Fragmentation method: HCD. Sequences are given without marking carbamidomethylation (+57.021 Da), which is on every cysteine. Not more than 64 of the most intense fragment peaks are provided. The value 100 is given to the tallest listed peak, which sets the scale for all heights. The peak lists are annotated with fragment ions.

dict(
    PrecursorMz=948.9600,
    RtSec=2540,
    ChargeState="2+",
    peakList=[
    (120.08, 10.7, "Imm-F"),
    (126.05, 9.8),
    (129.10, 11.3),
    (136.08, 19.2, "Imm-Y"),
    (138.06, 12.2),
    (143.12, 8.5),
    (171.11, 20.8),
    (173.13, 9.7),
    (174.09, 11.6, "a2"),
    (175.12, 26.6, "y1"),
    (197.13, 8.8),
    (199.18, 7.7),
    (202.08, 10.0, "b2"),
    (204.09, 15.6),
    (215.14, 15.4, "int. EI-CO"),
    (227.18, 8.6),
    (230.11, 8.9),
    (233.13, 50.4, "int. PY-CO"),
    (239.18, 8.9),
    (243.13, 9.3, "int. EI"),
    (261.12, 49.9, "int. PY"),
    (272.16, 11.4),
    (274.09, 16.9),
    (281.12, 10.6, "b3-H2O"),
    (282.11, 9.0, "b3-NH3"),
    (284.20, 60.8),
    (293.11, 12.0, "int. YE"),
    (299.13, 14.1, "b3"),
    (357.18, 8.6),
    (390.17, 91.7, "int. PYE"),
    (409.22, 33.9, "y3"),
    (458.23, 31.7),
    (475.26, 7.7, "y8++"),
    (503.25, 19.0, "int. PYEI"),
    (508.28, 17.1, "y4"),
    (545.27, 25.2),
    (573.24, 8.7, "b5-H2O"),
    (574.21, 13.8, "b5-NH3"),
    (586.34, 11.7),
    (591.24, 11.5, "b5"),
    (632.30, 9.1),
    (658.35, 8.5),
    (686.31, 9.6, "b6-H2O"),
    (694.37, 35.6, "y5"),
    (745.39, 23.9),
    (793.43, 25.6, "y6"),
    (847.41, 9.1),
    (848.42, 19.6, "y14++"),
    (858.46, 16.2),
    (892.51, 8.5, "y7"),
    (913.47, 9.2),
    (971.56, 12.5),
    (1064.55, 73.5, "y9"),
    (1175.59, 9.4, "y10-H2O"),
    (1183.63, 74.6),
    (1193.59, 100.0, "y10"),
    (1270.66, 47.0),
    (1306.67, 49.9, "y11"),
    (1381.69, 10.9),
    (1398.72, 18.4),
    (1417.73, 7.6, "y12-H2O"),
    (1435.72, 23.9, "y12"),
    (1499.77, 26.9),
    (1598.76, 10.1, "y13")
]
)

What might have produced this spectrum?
{"NSPYEIEN(+0.98)GVVWVSFR": "99%"}